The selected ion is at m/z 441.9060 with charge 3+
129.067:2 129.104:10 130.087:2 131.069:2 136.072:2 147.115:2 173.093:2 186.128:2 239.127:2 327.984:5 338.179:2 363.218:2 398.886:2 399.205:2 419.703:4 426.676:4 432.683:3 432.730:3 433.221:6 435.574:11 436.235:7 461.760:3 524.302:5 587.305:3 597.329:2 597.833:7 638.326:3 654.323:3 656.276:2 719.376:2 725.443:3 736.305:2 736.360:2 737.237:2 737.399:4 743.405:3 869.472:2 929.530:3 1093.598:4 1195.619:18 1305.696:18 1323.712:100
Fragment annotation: {"y2": 338.179, "y5": 638.326, "y6": 737.399, "y8^2": 461.760, "y11": 1195.619, "y11^3": 399.205, "b6": 587.305, "y6-H2O": 719.376, "parent-NH3^3": 436.235}
Proposed peptides: {"KGSEGKVNSVYR": "probable"}
Modifications: none
Molecular formula: C56H94N18O19
Error: +1.4 ppm
Bond coverage: 5 of 11
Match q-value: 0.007
Residues the ladder does not order: G2-E4, G5-K6, N8-V10, Y11-R12

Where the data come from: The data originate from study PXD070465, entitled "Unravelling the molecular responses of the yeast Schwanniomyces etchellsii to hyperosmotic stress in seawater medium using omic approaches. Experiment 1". Digestion was done with trypsin. Instrument of acquisition: TripleTOF 6600+.